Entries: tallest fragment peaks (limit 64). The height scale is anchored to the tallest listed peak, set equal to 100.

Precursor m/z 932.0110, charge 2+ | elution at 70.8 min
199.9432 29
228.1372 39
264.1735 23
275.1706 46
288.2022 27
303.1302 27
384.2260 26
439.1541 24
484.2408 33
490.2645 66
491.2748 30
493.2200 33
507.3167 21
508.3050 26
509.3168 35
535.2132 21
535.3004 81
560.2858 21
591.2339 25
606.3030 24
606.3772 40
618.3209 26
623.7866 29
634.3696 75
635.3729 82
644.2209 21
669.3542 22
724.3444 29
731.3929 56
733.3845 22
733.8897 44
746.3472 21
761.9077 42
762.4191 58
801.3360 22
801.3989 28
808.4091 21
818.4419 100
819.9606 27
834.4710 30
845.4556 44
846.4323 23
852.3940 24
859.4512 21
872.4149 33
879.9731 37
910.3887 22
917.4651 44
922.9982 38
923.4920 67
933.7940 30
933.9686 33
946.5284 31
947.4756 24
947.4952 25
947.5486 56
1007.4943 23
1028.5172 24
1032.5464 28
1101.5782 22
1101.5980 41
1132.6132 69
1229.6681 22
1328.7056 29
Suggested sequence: NLLAHVQAIGDLGASDIR - 0.90
Modifications: none
Precursor error: +3.5 ppm
Matched intensity: 24%
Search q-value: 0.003
Observed mass: 1862.007 Da
Interpreted peaks:
199.9432 29 unknown
228.1372 39 b2+
264.1735 23 unknown
275.1706 46 unknown
288.2022 27 y2+
303.1302 27 unknown
384.2260 26 unknown
439.1541 24 unknown
484.2408 33 unknown
490.2645 66 y4+
491.2748 30 unknown
493.2200 33 unknown
507.3167 21 unknown
508.3050 26 unknown
509.3168 35 unknown
535.2132 21 unknown
535.3004 81 unknown
560.2858 21 unknown
591.2339 25 unknown
606.3030 24 unknown
606.3772 40 unknown
618.3209 26 y6+
623.7866 29 unknown
634.3696 75 unknown
635.3729 82 unknown
644.2209 21 unknown
669.3542 22 unknown
724.3444 29 unknown
731.3929 56 y7+
733.3845 22 unknown
733.8897 44 unknown
746.3472 21 unknown
761.9077 42 y15++
762.4191 58 unknown
801.3360 22 unknown
801.3989 28 unknown
808.4091 21 unknown
818.4419 100 y16++
819.9606 27 unknown
834.4710 30 unknown
845.4556 44 unknown
846.4323 23 y8+
852.3940 24 unknown
859.4512 21 unknown
872.4149 33 unknown
879.9731 37 unknown
910.3887 22 unknown
917.4651 44 unknown
922.9982 38 precursor-H2O++
923.4920 67 precursor-NH3++
933.7940 30 unknown
933.9686 33 unknown
946.5284 31 unknown
947.4756 24 unknown
947.4952 25 unknown
947.5486 56 unknown
1007.4943 23 unknown
1028.5172 24 unknown
1032.5464 28 unknown
1101.5782 22 unknown
1101.5980 41 unknown
1132.6132 69 b11+
1229.6681 22 unknown
1328.7056 29 unknown

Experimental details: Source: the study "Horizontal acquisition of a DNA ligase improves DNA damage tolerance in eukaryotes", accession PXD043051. This sample is of Adineta vaga origin. The sample: material: whole animal soluble protein extract. Protein digestion was performed with trypsin. Mass spectrometer used: timsTOF Pro.